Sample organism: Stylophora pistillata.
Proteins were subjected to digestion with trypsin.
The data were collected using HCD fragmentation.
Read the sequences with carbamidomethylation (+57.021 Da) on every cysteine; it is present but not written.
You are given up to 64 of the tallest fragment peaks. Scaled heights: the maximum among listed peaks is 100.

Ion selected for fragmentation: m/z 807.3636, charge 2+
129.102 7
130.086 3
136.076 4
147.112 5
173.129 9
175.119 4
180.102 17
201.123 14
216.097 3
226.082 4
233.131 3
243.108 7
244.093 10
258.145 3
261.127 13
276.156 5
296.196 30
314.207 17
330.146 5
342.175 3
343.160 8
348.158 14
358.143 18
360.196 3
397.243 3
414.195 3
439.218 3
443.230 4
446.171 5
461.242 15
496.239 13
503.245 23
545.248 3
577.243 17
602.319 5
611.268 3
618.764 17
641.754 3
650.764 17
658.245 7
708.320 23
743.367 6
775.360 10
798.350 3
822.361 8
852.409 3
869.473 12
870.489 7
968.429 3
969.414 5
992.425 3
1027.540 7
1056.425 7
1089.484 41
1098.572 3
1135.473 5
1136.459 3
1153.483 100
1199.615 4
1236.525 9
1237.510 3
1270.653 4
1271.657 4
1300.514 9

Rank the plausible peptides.
1. ISIM[Oxidation]PSM[Oxidation]NPDGYEK: almost certain

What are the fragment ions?
y1	147.112
y2	276.156
y3	439.218
y4	496.239
y5	611.268
y6	708.320
y7	822.361
y9	1056.425
y10	1153.483
y10++	577.243
y11	1300.514
y11++	650.764
b2	201.123
b3	314.207
b4	461.242
y1-H2O	129.102
y1-NH3	130.086
y2-H2O	258.145
y9-CH4SO	992.425
y10-CH4SO	1089.484
y10-H2O	1135.473
y10-NH3	1136.459
y10-CH4SO++	545.248
y11-CH4SO	1236.525
y11-CH4SO++	618.764
y11-H2O++	641.754
b3-H2O	296.196
b4-CH4SO	397.243
b4-H2O	443.230
a2	173.129
parent-CH4SO++	775.360
parent-H2O++	798.350
internal-IM[Oxidation]-CO	233.131
internal-IM[Oxidation]	261.127
internal-SIM[Oxidation]-H2O	330.146
internal-SIM[Oxidation]	348.158
internal-PSM[Oxidation]N	446.171
internal-PSM[Oxidation]NPD	658.245
immonium Y	136.076

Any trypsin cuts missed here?
The peptide contains none.

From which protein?
Carboxypeptidase D (CPD, A0A2B4RSX0), residues 129 to 142.

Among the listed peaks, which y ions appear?
y1, y2, y3, y4, y5, y6, y7, y9, y10 and y11.